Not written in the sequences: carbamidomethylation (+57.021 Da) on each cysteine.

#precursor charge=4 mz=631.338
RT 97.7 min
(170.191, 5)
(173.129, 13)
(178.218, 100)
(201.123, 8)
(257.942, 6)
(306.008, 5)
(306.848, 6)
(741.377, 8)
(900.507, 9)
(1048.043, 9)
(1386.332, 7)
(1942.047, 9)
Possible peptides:
  SLDLSGLELLSEHLDPK(gg)LLCR (0.60)
Peak labels: 173.129 (a2), 900.507 (y6), 201.123 (b2), 741.377 (y11^2)

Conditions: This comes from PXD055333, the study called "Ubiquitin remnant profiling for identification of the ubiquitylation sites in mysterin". Sample origin: Homo sapiens. Conditions of this sample: strain: HEK293T; material: cells; genotype: mysterin wild type overexpression; extract: K-ε-GG ubiquitin remnant peptide enrichment. Proteins were digested with trypsin. Instrument: Orbitrap Fusion Lumos; fragmentation: HCD.